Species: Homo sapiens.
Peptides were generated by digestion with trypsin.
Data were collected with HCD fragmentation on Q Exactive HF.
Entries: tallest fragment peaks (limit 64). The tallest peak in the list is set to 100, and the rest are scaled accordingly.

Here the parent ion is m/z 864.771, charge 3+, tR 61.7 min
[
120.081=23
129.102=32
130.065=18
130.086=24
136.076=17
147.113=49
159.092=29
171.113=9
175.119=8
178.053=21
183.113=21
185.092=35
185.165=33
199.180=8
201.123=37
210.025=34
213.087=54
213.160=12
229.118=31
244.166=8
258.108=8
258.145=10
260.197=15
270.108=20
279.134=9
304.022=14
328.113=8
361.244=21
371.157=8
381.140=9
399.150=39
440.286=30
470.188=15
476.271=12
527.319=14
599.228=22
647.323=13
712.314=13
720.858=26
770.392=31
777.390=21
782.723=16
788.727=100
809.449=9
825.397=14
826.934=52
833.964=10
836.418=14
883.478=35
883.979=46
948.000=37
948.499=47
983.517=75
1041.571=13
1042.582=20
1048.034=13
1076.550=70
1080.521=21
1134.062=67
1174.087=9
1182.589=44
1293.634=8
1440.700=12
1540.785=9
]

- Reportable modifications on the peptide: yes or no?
  Yes. Modification entry: deamidation on N4.

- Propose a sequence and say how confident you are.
  LDPN[Deamidated]GEAEILVFGRPSYQEDTIK [98%]

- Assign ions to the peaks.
  788.727 [y21+++], 983.517 [y17++], 1076.550 [y19++], 1134.062 [y20++], 213.087 [int(DP)], 826.934 [y14++], 147.113 [y1], 948.499 [y16++ 13C], 883.979 [y15++ 13C], 1182.589 [y21++], 399.150 [int(PN[Deamidated]GE)], 948.000 [y16++], 201.123 [a2], 883.478 [y15++], 185.092 [int(PS)], 185.165 [int(LV-CO)], 129.102 [y1-H2O], 770.392 [y13++], 229.118 [b2], 720.858 [y12++], 130.086 [y1-NH3], 120.081 [immonium F], 599.228 [int(PN[Deamidated]GEAE)], 361.244 [y3], 1080.521 [y9], 270.108 [int(PN[Deamidated]G)], 136.076 [immonium Y], 470.188 [int(PN[Deamidated]GEA)], 260.197 [y2], 1048.034 [y18++], 647.323 [y11++], 213.160 [int(LV)], 1440.700 [y12], 476.271 [y4], 258.108 [int(QE)], 1293.634 [y11], 328.113 [int(DPN[Deamidated])]